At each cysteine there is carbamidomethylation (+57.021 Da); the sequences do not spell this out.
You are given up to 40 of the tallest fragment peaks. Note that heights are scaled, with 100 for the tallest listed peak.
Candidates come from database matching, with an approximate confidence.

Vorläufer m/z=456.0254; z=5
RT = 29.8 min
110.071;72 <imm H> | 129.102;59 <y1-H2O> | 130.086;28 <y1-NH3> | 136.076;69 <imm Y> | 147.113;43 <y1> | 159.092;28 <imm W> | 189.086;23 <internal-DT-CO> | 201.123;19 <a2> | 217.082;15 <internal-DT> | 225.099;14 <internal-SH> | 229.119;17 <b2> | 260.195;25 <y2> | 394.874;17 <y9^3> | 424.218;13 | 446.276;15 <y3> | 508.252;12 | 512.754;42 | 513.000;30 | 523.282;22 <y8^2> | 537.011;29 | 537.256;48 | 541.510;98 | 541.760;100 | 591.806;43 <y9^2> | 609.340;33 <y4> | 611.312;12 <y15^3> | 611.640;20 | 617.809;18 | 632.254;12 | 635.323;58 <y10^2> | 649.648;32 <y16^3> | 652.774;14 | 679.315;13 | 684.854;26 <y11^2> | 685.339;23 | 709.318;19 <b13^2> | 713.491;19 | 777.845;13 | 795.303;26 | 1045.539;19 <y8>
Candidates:
1. IDTDKDGYVSHGELHYWIK [confident, 99%]
Modified residues: none
Molecular formula: C104H150N26O32
Calculated monoisotopic mass: 2275.0909 Da
Mass error: -0.1 ppm
Explained intensity: 57%
Bond coverage: 12 of 18
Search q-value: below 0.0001
Residues the ladder does not order: I1-D2, K5-Y8, G12-E13, L14-H15

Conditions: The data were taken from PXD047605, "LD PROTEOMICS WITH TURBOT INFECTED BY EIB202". The origin of the sample is Scophthalmus maximus. Conditions of this sample: material: liver lipid droplets; time: 48 hours post-injection; treatment: PBS injection (control). Digestion of the proteins employed trypsin. Acquired on Q Exactive HF with HCD.